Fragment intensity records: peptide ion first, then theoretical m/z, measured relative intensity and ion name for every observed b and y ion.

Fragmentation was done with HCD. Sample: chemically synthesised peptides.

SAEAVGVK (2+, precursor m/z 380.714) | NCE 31
147.113 <52>[y1] 159.076 <72>[b2] 201.639 <1>[y4(2+)] 237.158 <1>[y5(2+)] 288.119 <9>[b3] 301.679 <3>[y6(2+)] 303.203 <25>[y3] 337.198 <8>[y7(2+)]
359.156 <11>[b4] 402.271 <23>[y4] 473.308 <37>[y5] 602.351 <100>[y6] 614.314 <72>[b7] 673.388 <16>[y7]

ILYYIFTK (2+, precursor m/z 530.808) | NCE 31
147.113 <33>[y1] 227.175 <62>[b2] 248.160 <31>[y2] 254.660 <1>[y4(2+)] 390.239 <2>[b3] 395.229 <68>[y3] 417.723 <3>[y6(2+)] 508.313 <28>[y4]
553.302 <4>[b4] 666.386 <1>[b5] 671.376 <37>[y5] 813.455 <1>[b6] 834.440 <100>[y6] 947.524 <38>[y7]

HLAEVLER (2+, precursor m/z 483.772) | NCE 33
175.119 <24>[y1] 226.119 <1>[b4(2+)] 251.150 <42>[b2] 304.162 <1>[y2] 322.187 <2>[b3] 417.246 <4>[y3] 451.230 <3>[b4] 516.314 <11>[y4]
550.298 <2>[b5] 645.357 <11>[y5] 663.382 <1>[b6] 716.394 <100>[y6] 792.425 <1>[b7] 829.478 <53>[y7]

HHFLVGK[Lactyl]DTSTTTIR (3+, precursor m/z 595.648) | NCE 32
175.119 <62>[y1] 211.600 <2>[b3(2+)] 245.653 <3>[y4(2+)] 268.142 <17>[b4(2+)] 275.125 <53>[b2] 288.203 <21>[y2] 296.177 <5>[y5(2+)] 389.251 <18>[y3]
422.194 <36>[b3] 446.245 <19>[b7(2+)] 490.298 <40>[y4] 503.759 <20>[b8(2+)] 535.278 <58>[b4] 554.283 <12>[b9(2+)] 591.346 <45>[y5] 597.799 <1>[b10(2+)]
634.346 <54>[b5] 678.378 <100>[y6] 691.367 <11>[b6] 779.426 <37>[y7] 891.484 <32>[b7] 894.453 <79>[y8] 1006.510 <10>[b8] 1094.569 <5>[y9]
1107.558 <3>[b9] 1151.590 <8>[y10] 1250.659 <1>[y11]

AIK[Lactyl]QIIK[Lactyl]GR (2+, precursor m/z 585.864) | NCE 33
175.119 <11>[y1] 185.128 <12>[b2] 232.140 <23>[y2] 385.245 <26>[b3] 432.257 <29>[y3] 493.803 <14>[y7(2+)] 513.303 <8>[b4] 545.341 <60>[y4]
626.387 <4>[b5] 658.425 <75>[y5] 786.483 <100>[y6] 986.599 <69>[y7]

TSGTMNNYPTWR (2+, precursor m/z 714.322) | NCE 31
175.119 <42>[y1] 189.087 <25>[b2] 246.108 <24>[b3] 347.156 <14>[b4] 361.198 <8>[y2] 462.246 <8>[y3] 478.197 <3>[b5] 559.299 <100>[y4]
620.282 <1>[y10(2+)] 706.282 <9>[b7] 722.362 <34>[y5] 836.405 <30>[y6] 869.346 <6>[b8] 950.448 <49>[y7] 966.399 <1>[b9] 1081.488 <27>[y8]
1182.536 <11>[y9] 1239.557 <21>[y10] 1326.590 <1>[y11]

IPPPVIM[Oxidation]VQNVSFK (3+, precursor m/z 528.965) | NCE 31
147.113 <100>[y1] 211.144 <46>[b2] 294.181 <29>[y2] 381.213 <14>[y3] 504.318 <25>[b5] 541.289 <3>[y9(2+)] 594.325 <12>[y5] 617.402 <10>[b6]
639.350 <4>[y11(2+)] 687.876 <9>[y12(2+)] 722.383 <8>[y6] 764.438 <29>[b7] 821.452 <11>[y7] 968.487 <2>[y8]

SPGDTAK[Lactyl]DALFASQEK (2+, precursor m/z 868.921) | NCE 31
147.113 <32>[y1] 185.092 <47>[b2] 242.114 <38>[b3] 276.155 <31>[y2] 357.140 <81>[b4] 404.214 <23>[y3] 422.688 <2>[b8(2+)] 458.188 <34>[b5]
491.246 <89>[y4] 514.748 <1>[b10(2+)] 529.225 <24>[b6] 562.283 <90>[y5] 604.812 <2>[y10(2+)] 640.330 <1>[y11(2+)] 667.317 <2>[b13(2+)] 709.352 <74>[y6]
729.341 <17>[b7] 748.367 <3>[y13(2+)] 776.878 <2>[y14(2+)] 795.868 <2>[b15(2+)] 822.436 <32>[y7] 825.404 <60>[y15(2+)] 844.368 <25>[b8] 893.473 <63>[y8]
915.405 <13>[b9] 1008.500 <100>[y9] 1028.490 <22>[b10] 1175.558 <7>[b11] 1208.616 <69>[y10] 1246.595 <6>[b12] 1279.653 <55>[y11] 1380.701 <38>[y12]
1495.728 <14>[y13] 1552.749 <30>[y14] 1590.728 <1>[b15]

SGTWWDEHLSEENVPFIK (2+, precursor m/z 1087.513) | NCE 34
147.113 <26>[y1] 246.108 <7>[b3] 260.197 <43>[y2] 407.265 <15>[y3] 432.188 <6>[b4] 504.318 <100>[y4] 603.386 <6>[y5] 733.294 <7>[b6]
871.923 <4>[y14(2+)] 999.396 <22>[b8] 1062.547 <19>[y9] 1112.480 <18>[b9] 1175.631 <13>[y10] 1199.512 <7>[b10] 1312.690 <8>[y11] 1328.554 <5>[b11]
1457.597 <9>[b12] 1556.759 <5>[y13] 1571.640 <16>[b13] 1670.708 <14>[b14]

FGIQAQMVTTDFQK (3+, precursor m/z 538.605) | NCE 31
138.089 <1>[y2(2+)] 147.113 <14>[y1] 205.097 <9>[b2] 275.171 <16>[y2] 318.181 <10>[b3] 370.185 <3>[y6(2+)] 422.240 <19>[y3] 446.240 <23>[b4]
517.277 <13>[b5] 537.267 <18>[y4] 638.314 <32>[y5] 645.336 <26>[b6] 648.816 <1>[y11(2+)] 739.362 <100>[y6] 776.376 <23>[b7] 838.430 <24>[y7]
875.444 <3>[b8] 969.471 <10>[y8] 976.492 <1>[b9] 1168.567 <1>[y10] 1192.567 <1>[b11]

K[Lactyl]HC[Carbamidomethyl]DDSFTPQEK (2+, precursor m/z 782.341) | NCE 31
147.113 <18>[y1] 276.155 <24>[y2] 338.182 <100>[b2] 404.214 <5>[y3] 481.687 <1>[b7(2+)] 498.213 <1>[b3] 501.267 <80>[y4] 602.314 <9>[y5]
644.767 <2>[b10(2+)] 682.283 <1>[y11(2+)] 749.383 <2>[y6] 836.415 <8>[y7] 951.442 <4>[y8] 1066.469 <7>[y9]

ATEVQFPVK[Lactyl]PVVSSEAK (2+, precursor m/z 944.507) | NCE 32
147.113 <15>[y1] 173.092 <13>[b2] 218.150 <10>[y2] 302.135 <49>[b3] 401.203 <36>[b4] 434.225 <6>[y4] 521.257 <20>[y5] 529.262 <18>[b5]
606.845 <12>[y11(2+)] 620.325 <6>[y6] 676.330 <5>[b6] 680.380 <12>[y12(2+)] 684.382 <1>[b12(2+)] 719.393 <2>[y7] 744.409 <4>[y13(2+)] 816.446 <62>[y8]
858.464 <3>[y15(2+)] 872.451 <5>[b8] 1016.562 <7>[y9] 1115.631 <6>[y10] 1169.620 <2>[b10] 1212.683 <100>[y11] 1359.752 <31>[y12] 1487.810 <4>[y13]